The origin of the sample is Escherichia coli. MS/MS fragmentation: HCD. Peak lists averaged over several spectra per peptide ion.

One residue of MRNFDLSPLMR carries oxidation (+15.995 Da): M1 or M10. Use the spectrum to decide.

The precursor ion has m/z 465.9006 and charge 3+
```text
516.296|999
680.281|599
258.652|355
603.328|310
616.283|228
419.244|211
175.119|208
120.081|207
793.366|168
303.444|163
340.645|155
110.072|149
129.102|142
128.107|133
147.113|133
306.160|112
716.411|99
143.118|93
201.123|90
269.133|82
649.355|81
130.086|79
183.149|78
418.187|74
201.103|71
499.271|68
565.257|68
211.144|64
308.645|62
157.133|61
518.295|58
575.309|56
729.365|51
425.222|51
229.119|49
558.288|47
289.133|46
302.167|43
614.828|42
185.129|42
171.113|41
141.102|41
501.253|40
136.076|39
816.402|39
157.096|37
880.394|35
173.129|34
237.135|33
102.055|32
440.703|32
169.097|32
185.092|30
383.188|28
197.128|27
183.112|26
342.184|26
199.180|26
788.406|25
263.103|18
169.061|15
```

The observation of y4++ at 258.652, y4 at 516.296 and b5 at 680.281 is consistent with M1 and inconsistent with M10. Site assignment: M1 (M(ox)RNFDLSPLMR).

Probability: 99%
Fragment annotation: y1 at 175.119, y2 at 306.160, y3 at 419.244, y4 at 516.296, y4++ at 258.652, y5 at 603.328, y5++ at 302.167, y6 at 716.411, b3 at 418.187, b4 at 565.257, b5 at 680.281, b5++ at 340.645, b6 at 793.366, b7 at 880.394, b7++ at 440.703, y2-NH3 at 289.133, y4-NH3 at 499.271, b4-CH4SO at 501.253, b5-CH4SO at 616.283, b6-CH4SO at 729.365, b7-CH4SO at 816.402, int(SP-CO) at 157.096, int(LS-CO) at 173.129, int(LS-H2O) at 183.112, int(PL-CO) at 183.149, int(SP) at 185.092, int(LS) at 201.123, int(PL) at 211.144, int(DL) at 229.119, int(FD) at 263.103, int(PLM) at 342.184, immonium F at 120.081